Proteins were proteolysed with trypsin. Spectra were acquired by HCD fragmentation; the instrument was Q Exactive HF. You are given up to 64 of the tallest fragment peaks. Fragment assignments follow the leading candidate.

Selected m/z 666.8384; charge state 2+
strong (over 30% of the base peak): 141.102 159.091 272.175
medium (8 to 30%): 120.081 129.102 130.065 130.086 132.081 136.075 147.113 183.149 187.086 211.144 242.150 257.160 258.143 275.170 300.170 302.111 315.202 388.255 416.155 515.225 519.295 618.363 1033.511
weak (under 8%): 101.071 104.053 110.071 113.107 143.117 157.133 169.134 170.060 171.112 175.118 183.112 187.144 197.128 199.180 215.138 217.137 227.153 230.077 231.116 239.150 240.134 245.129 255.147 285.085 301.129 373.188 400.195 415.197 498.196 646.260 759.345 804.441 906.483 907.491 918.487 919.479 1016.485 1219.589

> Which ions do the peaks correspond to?
101.071 immonium Q, 104.053 immonium M, 129.102 y1-H2O, 130.086 y1-NH3, 147.113 y1, 159.091 immonium W, 257.160 y2-H2O, 258.143 y2-NH3, 272.175 a2, 275.170 y2, 300.170 b2, 373.188 int. MLQ, 388.255 y3, 400.195 int. NWV, 415.197 b3, 416.155 int. WDN, 515.225 int. DNWV, 519.295 y4, 618.363 y5, 804.441 y6, 918.487 y7, 1016.485 y8-NH3, 1033.511 y8, 1219.589 y9

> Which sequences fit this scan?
{"LWDNWVMLQK": "strong, 90%"}

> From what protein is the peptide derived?
Activator of Hsp90 ATPase N-terminal domain-containing protein (PCOR1329_LOCUS50610, A0ABN9UQP5, Prorocentrum cordatum), residues 344 to 353.

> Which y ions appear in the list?
y1, y2, y3, y4, y5, y6, y7, y8 and y9.